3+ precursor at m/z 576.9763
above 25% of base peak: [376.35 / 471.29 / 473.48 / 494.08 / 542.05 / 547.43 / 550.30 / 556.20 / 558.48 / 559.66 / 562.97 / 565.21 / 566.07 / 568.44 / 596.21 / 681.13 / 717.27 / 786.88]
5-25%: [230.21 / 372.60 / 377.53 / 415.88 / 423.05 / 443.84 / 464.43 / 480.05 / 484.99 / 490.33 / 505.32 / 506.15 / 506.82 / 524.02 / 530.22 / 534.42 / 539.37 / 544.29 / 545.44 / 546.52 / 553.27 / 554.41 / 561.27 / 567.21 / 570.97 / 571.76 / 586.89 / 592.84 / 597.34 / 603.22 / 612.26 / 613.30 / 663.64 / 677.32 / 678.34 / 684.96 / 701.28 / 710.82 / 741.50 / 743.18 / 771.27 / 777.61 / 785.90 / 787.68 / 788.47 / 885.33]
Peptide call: [TMT6plex]-HVFSANTM[Oxidation]GYK[TMT6plex]
Reliability: firm
Mods: a TMT 6/10/11-plex tag on the N-terminus, oxidation on M8 and a TMT 6/10/11-plex tag on K11; Share of listed intensity explained: 20%; Bonds covered: 6 of 10; Organism: Homo sapiens; Residues whose order the peaks leave open: H1-A5
Assignments:
- 376.35: y1
- 377.53: y1 13C
- 494.08: b7²⁺
- 539.37: y2
- 558.48: y8²⁺ or b8-H2O²⁺
- 570.97: precursor-H2O³⁺
- 596.21: y3
- 597.34: y3 13C
- 677.32: b10²⁺
- 743.18: y4
- 771.27: b5
- 885.33: b6

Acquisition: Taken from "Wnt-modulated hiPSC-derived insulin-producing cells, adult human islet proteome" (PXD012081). The material is from Homo sapiens. Recorded for this sample: run type: fraction series; material: hiPSC-derived pancreatic endocrine cells and adult pancreatic islets (mixed in TMT pool); extract: basic pH reversed-phase peptide fraction. Digested with trypsin. The measurements used Orbitrap Fusion as the mass spectrometer and CID for fragmentation. Expect fragment mass errors of up to 0.5 m/z.